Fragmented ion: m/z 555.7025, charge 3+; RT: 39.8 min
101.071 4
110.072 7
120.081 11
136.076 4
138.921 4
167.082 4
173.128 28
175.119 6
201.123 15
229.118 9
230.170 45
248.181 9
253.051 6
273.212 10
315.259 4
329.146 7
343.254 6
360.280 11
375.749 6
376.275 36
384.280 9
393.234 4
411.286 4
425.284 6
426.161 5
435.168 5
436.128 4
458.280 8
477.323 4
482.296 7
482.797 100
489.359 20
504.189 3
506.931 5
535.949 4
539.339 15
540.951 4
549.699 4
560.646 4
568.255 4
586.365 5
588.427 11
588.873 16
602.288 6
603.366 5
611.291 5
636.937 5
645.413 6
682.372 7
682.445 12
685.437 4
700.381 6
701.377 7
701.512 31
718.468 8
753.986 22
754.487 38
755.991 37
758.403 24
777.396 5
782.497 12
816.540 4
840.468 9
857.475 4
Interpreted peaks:
ion	m/z
y1	376.28
y2	489.36
y3	588.43
y4	701.51
y5	816.54
y7^2	636.94
b1	393.23
b2^2	375.75
b3^2	425.28
b4^2	482.80
b5^2	539.34
b6^2	588.87
b7^2	645.41
prec-18^3	549.70
imm(Y)	136.08
intact tag	230.17
Ranked matches:
  [TMT6plex]-YK[TMT6plex]VDIVLK[TMT6plex] - 99%
Elemental formula: C71[13C]12H140N13[15N]3O18; Calculated mass: 1664.0845 Da; Bond coverage: 7 of 7; From protein: Elongation factor G (fusA, A0A6P1ZPD8); Species: Oceanidesulfovibrio marinus; Order not fixed by the main ion series: none

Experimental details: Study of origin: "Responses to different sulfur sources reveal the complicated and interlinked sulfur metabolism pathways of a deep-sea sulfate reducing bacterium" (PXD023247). The sample material stems from Oceanidesulfovibrio marinus. Experimental condition: run type: fraction series; strain: CS1; material: cells. Peptides were generated by digestion with trypsin. Fragment spectra were generated by HCD and measured on Q Exactive Plus.